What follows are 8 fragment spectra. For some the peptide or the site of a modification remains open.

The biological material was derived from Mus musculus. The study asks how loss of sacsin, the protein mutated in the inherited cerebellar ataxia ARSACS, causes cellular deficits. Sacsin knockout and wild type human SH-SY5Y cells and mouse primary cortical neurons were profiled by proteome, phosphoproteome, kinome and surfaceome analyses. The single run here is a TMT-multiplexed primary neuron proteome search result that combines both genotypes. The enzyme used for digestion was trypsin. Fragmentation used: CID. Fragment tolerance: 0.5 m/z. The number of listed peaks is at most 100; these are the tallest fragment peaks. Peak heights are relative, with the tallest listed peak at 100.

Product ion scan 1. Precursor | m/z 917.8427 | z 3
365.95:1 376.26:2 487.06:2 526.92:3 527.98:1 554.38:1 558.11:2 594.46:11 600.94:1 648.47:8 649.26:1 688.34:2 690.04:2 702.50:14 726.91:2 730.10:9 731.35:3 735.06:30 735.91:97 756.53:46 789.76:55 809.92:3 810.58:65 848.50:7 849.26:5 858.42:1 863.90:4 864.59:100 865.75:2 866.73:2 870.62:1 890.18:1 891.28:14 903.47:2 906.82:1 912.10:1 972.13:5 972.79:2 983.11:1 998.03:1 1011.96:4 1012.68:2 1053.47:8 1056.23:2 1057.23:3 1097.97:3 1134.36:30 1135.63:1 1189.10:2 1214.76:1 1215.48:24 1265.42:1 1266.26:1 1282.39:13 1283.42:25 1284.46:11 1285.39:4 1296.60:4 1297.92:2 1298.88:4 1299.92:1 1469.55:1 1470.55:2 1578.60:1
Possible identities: {"[TMT6plex]-QEAPSTK[TMT6plex]GPDPEPTQPGTVK[TMT6plex]": 0.90}
Chemical formula: C112[13C]12H202N27[15N]3O39; Calculated monoisotopic mass: 2750.5059 Da; Bond coverage: 5 of 19
Annotation: b_2 487.06, b_10(2+) 735.06, b_12(2+) 848.50, b_15(2+) 1011.96, y_17(2+) 1097.97

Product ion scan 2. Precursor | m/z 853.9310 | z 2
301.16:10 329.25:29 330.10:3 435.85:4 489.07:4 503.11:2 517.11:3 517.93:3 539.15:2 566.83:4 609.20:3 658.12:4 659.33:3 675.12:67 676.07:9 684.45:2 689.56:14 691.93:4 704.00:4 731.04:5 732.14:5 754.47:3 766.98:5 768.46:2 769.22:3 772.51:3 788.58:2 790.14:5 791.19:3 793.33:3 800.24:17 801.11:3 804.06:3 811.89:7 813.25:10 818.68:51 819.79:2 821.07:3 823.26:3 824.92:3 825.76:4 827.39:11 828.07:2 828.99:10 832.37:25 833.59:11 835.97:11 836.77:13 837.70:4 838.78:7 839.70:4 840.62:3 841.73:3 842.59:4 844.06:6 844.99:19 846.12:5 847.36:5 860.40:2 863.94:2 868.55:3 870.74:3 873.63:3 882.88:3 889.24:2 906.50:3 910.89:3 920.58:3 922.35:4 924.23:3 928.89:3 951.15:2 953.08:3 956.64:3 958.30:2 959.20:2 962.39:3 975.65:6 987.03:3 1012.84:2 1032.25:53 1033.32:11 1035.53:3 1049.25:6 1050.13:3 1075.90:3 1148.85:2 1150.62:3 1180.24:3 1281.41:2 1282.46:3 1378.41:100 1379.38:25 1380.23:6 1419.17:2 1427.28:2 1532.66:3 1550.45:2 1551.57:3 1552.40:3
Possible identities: {"[TMT6plex]-VPTMC[Carbamidomethyl]VDWSNIR": 0.99}
Chemical formula: C71[13C]4H120N19[15N]O21S2; Calculated monoisotopic mass: 1705.8483 Da; Bond coverage: 7 of 11
Annotation: a_1 301.16, b_1 329.25, y_4 489.07, y_5 675.12, y_5 iso1 676.07, y_11(2+) 689.56, b_5-H2O 800.24, b_5-H2O iso1 801.11, prec-H2O(2+) 844.99, b_7 1032.25, b_7 iso1 1033.32, y_8 1049.25, y_8 iso1 1050.13, y_9 1180.24, y_10 1281.41, y_11 1378.41, y_11 iso1 1379.38, b_11 1532.66

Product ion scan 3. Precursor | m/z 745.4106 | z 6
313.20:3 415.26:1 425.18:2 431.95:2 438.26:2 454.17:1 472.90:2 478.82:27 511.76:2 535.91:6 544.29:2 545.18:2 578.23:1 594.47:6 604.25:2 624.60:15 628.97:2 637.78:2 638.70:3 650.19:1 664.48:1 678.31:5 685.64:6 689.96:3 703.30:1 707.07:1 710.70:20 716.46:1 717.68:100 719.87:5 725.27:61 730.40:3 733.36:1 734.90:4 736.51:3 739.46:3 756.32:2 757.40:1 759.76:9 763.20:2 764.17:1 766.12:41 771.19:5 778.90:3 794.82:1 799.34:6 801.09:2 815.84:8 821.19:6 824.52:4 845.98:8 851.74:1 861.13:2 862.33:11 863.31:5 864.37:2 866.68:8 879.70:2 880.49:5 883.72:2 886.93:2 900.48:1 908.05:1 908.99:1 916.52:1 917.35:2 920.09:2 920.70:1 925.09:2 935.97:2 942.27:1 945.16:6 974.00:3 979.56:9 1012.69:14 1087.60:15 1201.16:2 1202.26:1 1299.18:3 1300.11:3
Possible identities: {"[TMT6plex]-AASAFFTYVSLNQEGK[TMT6plex]PMPVPQLVPETEDEK[TMT6plex]K[TMT6plex]": 0.90}
Chemical formula: C192[13C]16H328N42[15N]4O59S; Calculated monoisotopic mass: 4466.4219 Da; Bond coverage: 6 of 31
Annotation: y_8(2+) 717.68, y_16-H2O(3+) 759.76, y_16(3+) 766.12, b_13(2+) 815.84, b_6 824.52, y_3 862.33, y_3 iso1 863.31, b_20(2+) 1299.18

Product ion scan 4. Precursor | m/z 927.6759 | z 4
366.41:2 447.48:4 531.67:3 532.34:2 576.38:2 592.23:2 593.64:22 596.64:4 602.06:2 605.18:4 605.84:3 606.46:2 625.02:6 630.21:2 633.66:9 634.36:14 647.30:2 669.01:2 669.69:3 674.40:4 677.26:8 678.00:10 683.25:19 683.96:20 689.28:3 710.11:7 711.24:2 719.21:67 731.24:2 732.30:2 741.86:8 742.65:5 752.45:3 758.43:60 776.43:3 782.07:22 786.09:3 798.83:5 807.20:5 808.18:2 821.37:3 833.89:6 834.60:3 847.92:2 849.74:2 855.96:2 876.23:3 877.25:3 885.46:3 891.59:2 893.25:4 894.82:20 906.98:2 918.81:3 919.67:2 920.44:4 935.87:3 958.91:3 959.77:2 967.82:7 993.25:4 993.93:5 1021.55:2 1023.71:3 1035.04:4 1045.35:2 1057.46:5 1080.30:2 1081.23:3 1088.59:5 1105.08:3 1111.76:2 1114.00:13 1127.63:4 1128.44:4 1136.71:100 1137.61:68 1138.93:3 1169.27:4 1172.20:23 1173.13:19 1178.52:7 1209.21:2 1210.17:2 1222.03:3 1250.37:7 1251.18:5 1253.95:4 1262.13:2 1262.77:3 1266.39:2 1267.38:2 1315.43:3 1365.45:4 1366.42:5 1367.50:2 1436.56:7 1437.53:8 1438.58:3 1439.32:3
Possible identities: {"[TMT6plex]-C[Carbamidomethyl]SDSQSWEGVAPEEEPC[Carbamidomethyl]AENRLDTPEEK[TMT6plex]": 0.99}
Chemical formula: C148[13C]8H241N39[15N]2O59S2; Calculated monoisotopic mass: 3706.6769 Da; Bond coverage: 7 of 27
Annotation: b_3 592.23, y_14-H2O(3+) or b_9(2+) 633.66, y_3 634.36, b_11(2+) 719.21, y_17(3+) 758.43, y_18(3+) 782.07, y_13(2+) 894.82, y_15(2+) 1023.71, y_17(2+) 1136.71, y_18(2+) 1172.20, b_9 1266.39, b_9 iso1 1267.38, b_10 1365.45, b_11 1436.56, b_11 iso1 1437.53

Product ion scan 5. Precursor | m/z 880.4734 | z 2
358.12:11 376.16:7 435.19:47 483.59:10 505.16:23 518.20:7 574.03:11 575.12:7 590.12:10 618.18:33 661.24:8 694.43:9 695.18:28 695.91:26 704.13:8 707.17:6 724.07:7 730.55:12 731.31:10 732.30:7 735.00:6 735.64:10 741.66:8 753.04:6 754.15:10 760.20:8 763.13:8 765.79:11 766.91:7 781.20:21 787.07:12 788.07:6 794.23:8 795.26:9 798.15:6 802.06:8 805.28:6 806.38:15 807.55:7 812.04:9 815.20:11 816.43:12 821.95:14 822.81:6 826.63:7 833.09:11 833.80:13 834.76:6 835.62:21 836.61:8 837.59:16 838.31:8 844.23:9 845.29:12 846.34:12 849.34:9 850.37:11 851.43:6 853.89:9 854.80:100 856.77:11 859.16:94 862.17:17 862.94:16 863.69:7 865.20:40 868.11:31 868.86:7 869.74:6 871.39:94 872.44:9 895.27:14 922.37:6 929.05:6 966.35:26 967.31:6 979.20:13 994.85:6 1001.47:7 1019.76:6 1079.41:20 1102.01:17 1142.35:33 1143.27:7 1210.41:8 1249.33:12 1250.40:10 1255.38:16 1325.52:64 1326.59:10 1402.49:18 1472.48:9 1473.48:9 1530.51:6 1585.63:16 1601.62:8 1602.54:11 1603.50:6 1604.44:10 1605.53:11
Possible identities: {"[TMT6plex]-GAFIYNALMDFIR": 0.99}
Chemical formula: C80[13C]4H127N18[15N]O20S; Calculated monoisotopic mass: 1758.9330 Da; Bond coverage: 12 of 12
Annotation: b_2 358.12, y_3 435.19, b_3 505.16, a_4 590.12, b_4 618.18, b_5-H2O 763.13, b_5 781.20, y_6 794.23, y_7 865.20, prec-H2O(2+) 871.39, b_6 895.27, b_7 966.35, b_7 iso1 967.31, y_8 979.20, b_8 1079.41, y_9 1142.35, y_9 iso1 1143.27, b_9 1210.41, y_10 1255.38, b_10 1325.52, b_10 iso1 1326.59, y_11 1402.49, b_11 1472.48, y_12 1473.48, b_12 1585.63

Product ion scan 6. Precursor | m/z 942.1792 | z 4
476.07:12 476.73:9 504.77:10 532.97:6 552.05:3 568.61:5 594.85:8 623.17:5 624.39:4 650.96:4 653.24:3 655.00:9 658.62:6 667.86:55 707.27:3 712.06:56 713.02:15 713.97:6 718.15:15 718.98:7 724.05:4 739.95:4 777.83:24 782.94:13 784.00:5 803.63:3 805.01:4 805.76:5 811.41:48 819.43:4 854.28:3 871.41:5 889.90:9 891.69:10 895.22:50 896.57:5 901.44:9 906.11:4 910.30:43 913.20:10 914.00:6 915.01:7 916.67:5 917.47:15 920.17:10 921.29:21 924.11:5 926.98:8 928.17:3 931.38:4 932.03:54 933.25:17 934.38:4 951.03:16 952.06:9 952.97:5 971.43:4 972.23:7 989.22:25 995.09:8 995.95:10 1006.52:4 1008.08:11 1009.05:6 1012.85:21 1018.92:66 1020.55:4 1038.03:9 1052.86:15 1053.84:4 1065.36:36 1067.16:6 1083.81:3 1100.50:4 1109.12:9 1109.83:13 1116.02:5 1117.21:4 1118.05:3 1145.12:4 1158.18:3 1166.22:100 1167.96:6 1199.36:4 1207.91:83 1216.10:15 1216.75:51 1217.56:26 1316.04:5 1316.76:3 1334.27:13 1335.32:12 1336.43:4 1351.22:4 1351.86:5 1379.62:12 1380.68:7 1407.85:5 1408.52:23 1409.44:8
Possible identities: {"[TMT6plex]-LQLGTS[Phospho]QEGQGQTGSHGELLTPTAGGPAAGC[Carbamidomethyl]C[Carbamidomethyl]C[Carbamidomethyl]R": 0.35, "[TMT6plex]-LQLGT[Phospho]SQEGQGQTGSHGELLTPTAGGPAAGC[Carbamidomethyl]C[Carbamidomethyl]C[Carbamidomethyl]R": 0.35, "[TMT6plex]-LQLGTSQEGQGQT[Phospho]GSHGELLTPTAGGPAAGC[Carbamidomethyl]C[Carbamidomethyl]C[Carbamidomethyl]R": 0.10, "[TMT6plex]-LQLGTSQEGQGQTGS[Phospho]HGELLTPTAGGPAAGC[Carbamidomethyl]C[Carbamidomethyl]C[Carbamidomethyl]R": 0.10}
Annotation, taking the likeliest candidate: y_8(2+) 476.07, y_9(2+) 504.77, b_4-H2O 623.17, y_4 655.00, y_13(2+) 667.86, y_5 712.06, y_5 iso1 713.02, y_14(2+) 718.15, y_6 782.94, y_6 iso1 784.00, b_6-H3PO4 811.41, y_27(3+) 910.30, prec-H3PO4(4+) 917.47, y_8 951.03, y_8 iso1 952.06, y_9 1008.08, y_9 iso1 1009.05, b_18(2+) 1052.86, y_10 1065.36, b_19(2+) 1109.83, b_20(2+) or b_8 1166.22, y_24(2+) 1207.91, b_22-H3PO4(2+) 1216.10, b_21(2+) 1216.75, y_13 1334.27, y_13 iso1 1335.32, b_25(2+) 1379.62, b_11 1408.52, b_11 iso1 1409.44

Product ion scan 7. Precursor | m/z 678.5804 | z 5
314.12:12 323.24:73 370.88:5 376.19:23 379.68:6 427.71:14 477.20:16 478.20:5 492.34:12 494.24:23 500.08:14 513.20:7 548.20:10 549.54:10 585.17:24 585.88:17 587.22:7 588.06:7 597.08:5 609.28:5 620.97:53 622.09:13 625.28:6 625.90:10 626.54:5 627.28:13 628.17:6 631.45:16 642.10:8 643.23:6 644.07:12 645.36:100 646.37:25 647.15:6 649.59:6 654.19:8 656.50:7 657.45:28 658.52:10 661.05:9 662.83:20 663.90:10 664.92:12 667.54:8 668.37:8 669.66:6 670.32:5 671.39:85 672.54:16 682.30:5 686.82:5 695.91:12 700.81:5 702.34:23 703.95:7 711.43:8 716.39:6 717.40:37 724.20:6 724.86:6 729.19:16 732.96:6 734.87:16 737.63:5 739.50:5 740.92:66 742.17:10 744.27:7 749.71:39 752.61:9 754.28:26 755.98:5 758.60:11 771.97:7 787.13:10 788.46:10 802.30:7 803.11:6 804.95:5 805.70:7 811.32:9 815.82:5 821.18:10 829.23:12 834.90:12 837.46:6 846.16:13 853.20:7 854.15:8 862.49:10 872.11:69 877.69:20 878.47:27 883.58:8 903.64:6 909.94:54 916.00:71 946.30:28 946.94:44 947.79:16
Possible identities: {"[TMT6plex]-AELVVIEDAATPREPAPLNGSAAELPATK[TMT6plex]": 0.99}
Chemical formula: C144[13C]8H252N36[15N]2O48; Calculated monoisotopic mass: 3387.8655 Da; Bond coverage: 8 of 28
Annotation: y_4(2+) 323.24, y_1 376.19, y_2 477.20, y_2 iso1 478.20, y_3 548.20, b_10(2+) 620.97, y_4 645.36, y_4 iso1 646.37, y_19(3+) 717.40, y_20(3+) 740.92, y_13(2+) 749.71, y_5 or y_21-H2O(3+) 758.60, b_14(2+) 862.49, b_16(2+) 946.94

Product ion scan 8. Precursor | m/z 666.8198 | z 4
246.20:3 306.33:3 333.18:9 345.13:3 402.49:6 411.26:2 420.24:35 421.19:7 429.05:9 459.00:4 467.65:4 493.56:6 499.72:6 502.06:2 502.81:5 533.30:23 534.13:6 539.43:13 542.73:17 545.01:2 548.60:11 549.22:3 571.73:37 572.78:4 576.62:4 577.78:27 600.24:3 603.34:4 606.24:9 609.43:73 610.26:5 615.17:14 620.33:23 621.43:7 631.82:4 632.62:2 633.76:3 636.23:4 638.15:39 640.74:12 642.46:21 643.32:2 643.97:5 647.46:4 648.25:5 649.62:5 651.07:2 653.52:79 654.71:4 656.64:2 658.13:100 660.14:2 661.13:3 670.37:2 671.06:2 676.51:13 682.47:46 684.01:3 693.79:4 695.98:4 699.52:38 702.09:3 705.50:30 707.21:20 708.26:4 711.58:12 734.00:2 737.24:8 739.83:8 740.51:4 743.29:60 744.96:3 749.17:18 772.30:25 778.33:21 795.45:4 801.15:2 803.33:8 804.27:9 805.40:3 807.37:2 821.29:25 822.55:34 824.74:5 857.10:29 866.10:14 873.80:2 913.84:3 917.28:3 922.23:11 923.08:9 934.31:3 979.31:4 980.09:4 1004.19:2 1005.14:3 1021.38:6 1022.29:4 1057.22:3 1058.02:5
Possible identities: {"[TMT6plex]-RGVS[Phospho]GDREENSFSLNSSISSAR": 0.80, "[TMT6plex]-RGVSGDREENS[Phospho]FSLNSSISSAR": 0.20}
Annotation, taking the likeliest candidate: y_2 246.20, b_4-H3PO4(2+) 306.33, y_3 333.18, y_4 420.24, y_4 iso1 421.19, y_5 533.30, y_5 iso1 534.13, b_12(3+) 548.60, b_13(3+) 577.78, y_6 620.33, y_6 iso1 621.43, prec-H3PO4(4+) 642.46, b_15(3+) 653.52, y_13-H2O(2+) or b_16-H2O(3+) 676.51, b_16(3+) 682.47, b_10(2+) 705.50, y_7 707.21, y_7 iso1 708.26, b_17(3+) 711.58, b_11-H2O(2+) 739.83, b_11(2+) or b_18(3+) 749.17, b_19(3+) 778.33, y_8 821.29, b_12(2+) 822.55, b_13-H2O(2+) 857.10, b_13(2+) 866.10, b_14(2+) 922.23